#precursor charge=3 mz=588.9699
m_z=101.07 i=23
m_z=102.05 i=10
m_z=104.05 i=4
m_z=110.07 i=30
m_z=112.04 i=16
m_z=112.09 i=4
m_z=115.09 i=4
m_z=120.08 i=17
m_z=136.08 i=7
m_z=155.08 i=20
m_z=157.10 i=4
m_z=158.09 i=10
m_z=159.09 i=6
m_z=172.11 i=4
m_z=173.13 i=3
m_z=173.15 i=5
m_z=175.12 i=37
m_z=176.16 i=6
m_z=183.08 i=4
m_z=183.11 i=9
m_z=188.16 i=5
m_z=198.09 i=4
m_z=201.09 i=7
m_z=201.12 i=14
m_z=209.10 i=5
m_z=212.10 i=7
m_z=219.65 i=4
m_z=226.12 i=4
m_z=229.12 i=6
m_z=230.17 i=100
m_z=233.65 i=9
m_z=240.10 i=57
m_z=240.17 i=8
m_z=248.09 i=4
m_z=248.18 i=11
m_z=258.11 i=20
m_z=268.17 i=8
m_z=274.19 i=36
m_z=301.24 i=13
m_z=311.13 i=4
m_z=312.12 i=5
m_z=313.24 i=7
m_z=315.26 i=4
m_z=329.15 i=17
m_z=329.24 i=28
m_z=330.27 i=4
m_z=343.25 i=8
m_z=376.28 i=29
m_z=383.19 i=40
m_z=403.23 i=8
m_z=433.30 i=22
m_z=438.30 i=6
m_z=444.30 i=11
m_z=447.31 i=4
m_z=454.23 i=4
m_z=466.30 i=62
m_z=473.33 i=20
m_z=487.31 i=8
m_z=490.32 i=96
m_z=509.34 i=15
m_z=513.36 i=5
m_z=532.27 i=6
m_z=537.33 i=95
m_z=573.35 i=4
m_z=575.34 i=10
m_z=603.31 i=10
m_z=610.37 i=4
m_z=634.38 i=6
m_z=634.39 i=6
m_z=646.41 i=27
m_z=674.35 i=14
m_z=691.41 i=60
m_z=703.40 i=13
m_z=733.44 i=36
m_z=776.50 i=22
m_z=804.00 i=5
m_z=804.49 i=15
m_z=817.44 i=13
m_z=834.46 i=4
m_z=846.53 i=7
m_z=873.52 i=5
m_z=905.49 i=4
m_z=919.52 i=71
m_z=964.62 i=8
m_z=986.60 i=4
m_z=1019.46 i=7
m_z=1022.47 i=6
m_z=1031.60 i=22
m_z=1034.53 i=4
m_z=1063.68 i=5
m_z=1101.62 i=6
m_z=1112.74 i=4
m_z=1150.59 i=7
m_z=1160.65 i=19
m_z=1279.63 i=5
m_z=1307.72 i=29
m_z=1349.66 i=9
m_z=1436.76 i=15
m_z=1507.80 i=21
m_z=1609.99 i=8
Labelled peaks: 175.12 -> y1 +R, 274.19 -> y2 +V, 403.23 -> y3 +E, 532.27 -> y4 +E, 603.31 -> y5 +A, 674.35 -> y6 +A, 1031.60 -> y7 +K(+229.16), 1160.65 -> y8 +E, 1307.72 -> y9 +F, 1436.76 -> y10 +E, 1507.80 -> y11 +A, 258.11 -> b2 +(+42.01)-SQ, 329.15 -> b3 +A, 158.09 -> y1-17, 240.10 -> b2-18, 311.13 -> b3-18, 312.12 -> b3-17, 102.05 -> a1, 634.38 -> internal FEK(+229.16), 101.07 -> imm Q, 112.09 -> imm R-17, 120.08 -> imm F, 230.17 -> intact tag
Proposed peptide: (+42.01)-SQAEFEK(+229.16)AAEEVR (99%)
PTMs: acetylation on the N-terminus and a TMT 6/10/11-plex tag on K7 | Calculated monoisotopic mass: 1763.8893 Da | Intensity explained: 31% | Bond coverage: 11 of 12 | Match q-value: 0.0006 | Precursor neutral mass: 1763.888 Da | Residues whose order the peaks leave open: S1-Q2

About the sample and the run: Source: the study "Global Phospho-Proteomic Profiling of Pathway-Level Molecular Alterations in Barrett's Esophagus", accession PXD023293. Species sampled: Homo sapiens. Conditions of this sample: material: esophageal biopsy; multiplexed: Barrett's esophagus, paired adjacent normal and non-Barrett's control biopsies. Cleavage enzyme: trypsin. MS/MS acquired on Q Exactive HF-X. Fragments with a clear isotope pattern were recalculated as singly charged ions.